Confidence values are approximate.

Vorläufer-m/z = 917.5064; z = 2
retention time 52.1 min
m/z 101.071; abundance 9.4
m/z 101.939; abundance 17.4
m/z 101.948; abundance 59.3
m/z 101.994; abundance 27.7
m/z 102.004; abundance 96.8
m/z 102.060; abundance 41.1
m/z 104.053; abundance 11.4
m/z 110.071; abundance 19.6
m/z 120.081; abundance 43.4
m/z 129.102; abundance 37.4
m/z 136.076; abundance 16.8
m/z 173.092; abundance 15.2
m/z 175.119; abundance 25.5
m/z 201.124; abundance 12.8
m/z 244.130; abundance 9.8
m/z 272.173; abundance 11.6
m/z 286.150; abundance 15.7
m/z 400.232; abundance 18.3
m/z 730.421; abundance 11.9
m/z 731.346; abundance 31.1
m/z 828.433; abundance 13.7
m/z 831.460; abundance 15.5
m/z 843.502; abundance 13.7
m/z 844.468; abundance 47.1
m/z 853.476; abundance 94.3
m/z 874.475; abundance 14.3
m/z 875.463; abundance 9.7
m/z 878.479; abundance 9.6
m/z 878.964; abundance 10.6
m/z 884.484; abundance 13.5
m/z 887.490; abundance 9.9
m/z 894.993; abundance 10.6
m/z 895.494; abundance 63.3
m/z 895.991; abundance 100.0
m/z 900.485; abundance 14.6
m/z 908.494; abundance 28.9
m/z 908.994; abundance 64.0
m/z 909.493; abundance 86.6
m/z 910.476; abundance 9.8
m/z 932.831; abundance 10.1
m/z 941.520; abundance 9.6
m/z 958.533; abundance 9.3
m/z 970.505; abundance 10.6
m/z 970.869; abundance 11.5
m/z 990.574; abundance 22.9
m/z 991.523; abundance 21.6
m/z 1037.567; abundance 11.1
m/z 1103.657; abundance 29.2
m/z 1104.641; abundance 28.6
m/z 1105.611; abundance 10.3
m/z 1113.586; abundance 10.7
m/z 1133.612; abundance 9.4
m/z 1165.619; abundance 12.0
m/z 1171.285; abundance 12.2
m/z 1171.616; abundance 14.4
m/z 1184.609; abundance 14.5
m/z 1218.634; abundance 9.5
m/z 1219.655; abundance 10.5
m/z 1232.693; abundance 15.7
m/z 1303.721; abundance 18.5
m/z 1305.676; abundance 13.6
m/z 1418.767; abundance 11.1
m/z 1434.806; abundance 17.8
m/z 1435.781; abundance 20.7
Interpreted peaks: Q immonium at 101.071; M immonium at 104.053; F immonium at 120.081; b2 at 173.092; b3 at 244.130; y2-NH3 at 286.150; b4 at 400.232; y6 at 730.421; b7 at 731.346; y14^2 at 831.460; y7 at 843.502; b15^2 at 844.468; precursor-H2O^2 at 908.494; precursor-NH3^2 at 908.994; precursor-NH3^2 iso1 at 909.493; y8 at 990.574; b9 at 991.523; y9 at 1103.657; b11 at 1218.634; y10 at 1232.693; y11 at 1303.721; b12 at 1305.676; b13 at 1418.767; y12 at 1434.806
Possible peptides: {"TAARMAELFLNSLLRQ": "99%"}
Chemical formula: C80H136N24O23S | Mass error: +2.8 ppm | Matched intensity: 38% | Bonds covered: 13 of 15 | From protein: 6,7-dimethyl-8-ribityllumazine synthase (ribH, B2UNE9) | Residues: 147-162 | Protein's organism: Akkermansia muciniphila | Order not shown by the fragments: T1-A2, L14-R15

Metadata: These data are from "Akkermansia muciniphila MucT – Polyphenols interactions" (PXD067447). Species of origin: Akkermansia muciniphila ATCC BAA-835. Sample conditions: strain: MucT (ATCC BAA-835); material: cells; medium: basal medium; treatment: vehicle control; time: 12 h. Protease for the digest: trypsin. Instrument: Orbitrap Exploris 480; fragmentation: HCD.